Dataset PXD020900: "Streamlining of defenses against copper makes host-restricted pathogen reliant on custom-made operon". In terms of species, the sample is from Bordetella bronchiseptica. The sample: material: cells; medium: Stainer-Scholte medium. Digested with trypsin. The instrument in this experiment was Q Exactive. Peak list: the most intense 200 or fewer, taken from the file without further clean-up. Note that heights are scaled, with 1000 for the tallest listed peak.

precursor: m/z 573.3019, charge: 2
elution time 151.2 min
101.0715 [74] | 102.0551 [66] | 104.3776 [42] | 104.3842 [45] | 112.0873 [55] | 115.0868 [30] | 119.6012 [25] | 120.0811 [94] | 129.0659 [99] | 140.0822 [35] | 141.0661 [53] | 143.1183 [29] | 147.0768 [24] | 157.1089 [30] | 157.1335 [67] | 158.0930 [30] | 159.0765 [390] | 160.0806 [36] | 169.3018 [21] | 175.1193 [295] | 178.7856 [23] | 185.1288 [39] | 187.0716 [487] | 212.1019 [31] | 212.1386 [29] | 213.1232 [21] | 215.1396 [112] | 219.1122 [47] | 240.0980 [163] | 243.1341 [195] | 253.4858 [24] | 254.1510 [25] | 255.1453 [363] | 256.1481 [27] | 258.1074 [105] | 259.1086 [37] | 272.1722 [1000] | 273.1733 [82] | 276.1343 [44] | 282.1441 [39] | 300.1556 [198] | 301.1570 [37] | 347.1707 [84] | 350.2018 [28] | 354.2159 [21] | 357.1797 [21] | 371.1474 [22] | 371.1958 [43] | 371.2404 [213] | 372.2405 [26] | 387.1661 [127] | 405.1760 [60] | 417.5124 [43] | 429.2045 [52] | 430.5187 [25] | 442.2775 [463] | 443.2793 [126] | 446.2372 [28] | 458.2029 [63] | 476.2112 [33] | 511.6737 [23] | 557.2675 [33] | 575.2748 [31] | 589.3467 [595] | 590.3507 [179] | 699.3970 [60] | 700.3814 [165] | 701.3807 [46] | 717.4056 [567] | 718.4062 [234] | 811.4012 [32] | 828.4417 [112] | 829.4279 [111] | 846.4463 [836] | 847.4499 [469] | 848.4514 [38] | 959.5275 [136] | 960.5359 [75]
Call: DAIEQFAVPR [very strong]
Mods: none | Chemical formula: C51H80N14O16 | Monoisotopic mass: 1144.5877 Da | Explained intensity: 90% | Bond coverage: 8 of 9 | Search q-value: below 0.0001 | Source protein: Aminomethyltransferase (gcvT, Q7WP31) | Stretches of unproven order: D1-A2
Ions assigned:
101.0715: immonium Q
102.0551: immonium E
112.0873: immonium R-NH3
120.0811: immonium F
157.1089: y1-H2O
157.1335: int AI-CO
158.0930: y1-NH3
159.0765: a2
160.0806: a2 iso1
175.1193: y1
185.1288: int AI
187.0716: b2
215.1396: int IE-CO
219.1122: int FA
240.0980: int EQ-H2O
243.1341: int IE
255.1453: y2-NH3
256.1481: y2-NH3 iso1
258.1074: int EQ
259.1086: int EQ iso1
272.1722: y2
273.1733: y2 iso1
276.1343: int QF
282.1441: b3-H2O
300.1556: b3
301.1570: b3 iso1
347.1707: int QFA
354.2159: y3-NH3
371.1958: int IEQ
371.2404: y3
372.2405: y3 iso1
387.1661: int EQF-H2O
405.1760: int EQF
442.2775: y4
443.2793: y4 iso1
446.2372: int QFAV
476.2112: int EQFA
589.3467: y5
590.3507: y5 iso1
700.3814: y6-NH3
701.3807: y6-NH3 iso1
717.4056: y6
718.4062: y6 iso1
828.4417: y7-H2O
829.4279: y7-NH3
846.4463: y7
847.4499: y7 iso1
848.4514: y7 iso2
959.5275: y8
960.5359: y8 iso1